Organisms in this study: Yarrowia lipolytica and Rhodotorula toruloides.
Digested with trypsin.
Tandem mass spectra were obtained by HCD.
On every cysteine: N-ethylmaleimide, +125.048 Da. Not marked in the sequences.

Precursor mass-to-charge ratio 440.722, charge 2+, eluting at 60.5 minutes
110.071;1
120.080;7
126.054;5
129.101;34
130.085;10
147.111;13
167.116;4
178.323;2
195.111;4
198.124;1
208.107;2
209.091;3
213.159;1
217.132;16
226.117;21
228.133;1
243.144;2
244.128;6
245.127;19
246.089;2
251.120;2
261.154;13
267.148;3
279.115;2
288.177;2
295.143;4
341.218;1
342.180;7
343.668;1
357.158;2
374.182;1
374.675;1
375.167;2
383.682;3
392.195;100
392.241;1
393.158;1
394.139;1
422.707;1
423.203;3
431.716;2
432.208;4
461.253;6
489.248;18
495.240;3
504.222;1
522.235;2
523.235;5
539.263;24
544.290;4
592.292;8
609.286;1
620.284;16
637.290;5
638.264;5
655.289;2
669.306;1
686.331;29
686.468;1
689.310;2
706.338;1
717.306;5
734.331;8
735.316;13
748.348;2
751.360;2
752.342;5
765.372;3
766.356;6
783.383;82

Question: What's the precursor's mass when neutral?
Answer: Applying (m/z − 1.00728) × 2 yields 879.429 Da.

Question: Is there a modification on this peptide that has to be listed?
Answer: No modification to report.

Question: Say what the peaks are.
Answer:
Imm-F	120.080
y1-H2O	129.101
y1-NH3	130.085
y1	147.111
a2	167.116
b2	195.111
int(PF-CO)	217.132
y2-H2O	243.144
y2-NH3	244.128
int(PF)	245.127
int(MN)	246.089
int(FM-CO)	251.120
y2	261.154
int(FF-CO)	267.148
int(FM)	279.115
int(FF)	295.143
b3	342.180
y5²⁺	343.668
y3-H2O	374.182
y3-NH3	375.167
y6-NH3²⁺	383.682
y3	392.195
int(FMN)	393.158
p-H2O²⁺	431.716
p-NH3²⁺	432.208
a4	461.253
b4	489.248
y4-NH3	522.235
int(PFFM)	523.235
y4	539.263
a5	592.292
b5	620.284
y5-NH3	669.306
y5	686.331
a6	706.338
b6-NH3	717.306
b6	734.331
y6-NH3	766.356
y6	783.383

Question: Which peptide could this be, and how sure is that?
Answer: PPFFMNK
Probability correct: 0.99
Not ruled out: none in contention